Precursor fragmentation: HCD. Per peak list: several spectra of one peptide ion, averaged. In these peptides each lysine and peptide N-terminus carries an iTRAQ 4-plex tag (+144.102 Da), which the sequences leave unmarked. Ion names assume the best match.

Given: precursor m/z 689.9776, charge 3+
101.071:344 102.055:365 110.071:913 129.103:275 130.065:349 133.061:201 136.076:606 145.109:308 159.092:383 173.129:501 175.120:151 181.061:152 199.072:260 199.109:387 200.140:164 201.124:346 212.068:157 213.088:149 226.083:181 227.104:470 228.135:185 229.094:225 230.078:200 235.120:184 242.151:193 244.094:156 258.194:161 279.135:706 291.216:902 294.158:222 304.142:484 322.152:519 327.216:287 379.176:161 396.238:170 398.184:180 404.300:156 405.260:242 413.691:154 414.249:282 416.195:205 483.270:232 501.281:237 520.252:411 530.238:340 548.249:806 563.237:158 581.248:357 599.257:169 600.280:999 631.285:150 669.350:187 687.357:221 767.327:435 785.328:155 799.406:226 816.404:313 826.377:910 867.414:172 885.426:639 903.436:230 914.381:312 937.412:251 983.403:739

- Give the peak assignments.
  {"y2": 279.135, "y3": 416.195, "y5": 600.280, "y7": 826.377, "y7++": 413.691, "b1": 258.194, "b4": 599.257, "b6": 914.381, "y3-H2O": 398.184, "y8-NH3": 937.412, "b2-H3PO4": 327.216, "b3-H3PO4": 414.249, "b4-H3PO4": 501.281, "b4-H2O": 581.248, "b5-H3PO4": 687.357, "b5-H2O": 767.327, "b6-H3PO4": 816.404, "b7-H3PO4": 903.436, "b7-H2O": 983.403, "int SL-CO": 173.129, "int PE-CO": 199.109, "int SL": 201.124, "int PE": 227.104, "int HP": 235.120, "int LQ": 242.151, "int PSH-H2O": 304.142, "int PSH": 322.152, "int PEPSH": 548.249, "imm(Q)": 101.071, "imm(E)": 102.055, "imm(H)": 110.071, "imm(Y)": 136.076, "imm(W)": 159.092, "tag ion": 145.109}

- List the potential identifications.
  LS[Phospho]SSWESLQPEPSHPY, fairly confident or LSS[Phospho]SWESLQPEPSHPY, doubtful
Same sequence; the site is what is uncertain.

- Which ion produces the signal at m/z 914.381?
  mz=914.381; ion=b6; description=the first 6 residues (LSSSWE), charge 1+